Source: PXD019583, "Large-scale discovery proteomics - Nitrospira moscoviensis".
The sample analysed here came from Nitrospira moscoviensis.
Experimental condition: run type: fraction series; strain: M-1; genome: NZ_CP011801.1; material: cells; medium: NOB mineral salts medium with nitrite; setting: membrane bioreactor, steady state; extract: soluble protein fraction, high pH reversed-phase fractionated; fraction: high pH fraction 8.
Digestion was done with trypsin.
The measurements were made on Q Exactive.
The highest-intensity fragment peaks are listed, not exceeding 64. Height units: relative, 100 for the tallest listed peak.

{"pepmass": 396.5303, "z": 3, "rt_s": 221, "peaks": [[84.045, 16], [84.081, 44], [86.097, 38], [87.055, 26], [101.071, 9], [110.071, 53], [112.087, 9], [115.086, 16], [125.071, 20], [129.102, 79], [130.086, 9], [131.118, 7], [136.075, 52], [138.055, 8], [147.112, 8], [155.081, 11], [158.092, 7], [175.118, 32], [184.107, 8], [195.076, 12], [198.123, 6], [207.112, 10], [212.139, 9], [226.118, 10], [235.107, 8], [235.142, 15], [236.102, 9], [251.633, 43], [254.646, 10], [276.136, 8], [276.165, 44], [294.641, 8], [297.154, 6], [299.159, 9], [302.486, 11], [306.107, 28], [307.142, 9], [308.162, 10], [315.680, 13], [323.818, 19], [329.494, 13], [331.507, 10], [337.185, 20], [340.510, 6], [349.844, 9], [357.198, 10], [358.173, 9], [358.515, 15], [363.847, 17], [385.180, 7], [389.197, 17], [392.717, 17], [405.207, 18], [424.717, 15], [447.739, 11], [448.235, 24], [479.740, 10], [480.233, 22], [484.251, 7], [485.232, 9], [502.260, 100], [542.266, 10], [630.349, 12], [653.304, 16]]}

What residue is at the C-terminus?
Arginine (R)

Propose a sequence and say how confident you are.
NPQAM(+15.99)KPETR
Probability correct: 99%

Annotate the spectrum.
84.045: immonium E-H2O, 84.081: immonium K-NH3, 87.055: a1, 101.071: immonium Q, 112.087: immonium R-NH3, 158.092: y1-NH3, 175.118: y1, 184.107: a2, 195.076: b2-NH3, 251.633: y4++, 276.165: y2, 297.154: int PQA, 315.680: y5++, 357.198: y6-CH4SO++, 358.515: y9+++, 389.197: y6++, 392.717: y7-CH4SO++, 405.207: y3, 424.717: y7++, 479.740: y8-H2O++, 480.233: y8-NH3++, 484.251: y4-H2O, 485.232: y4-NH3, 502.260: y4, 630.349: y5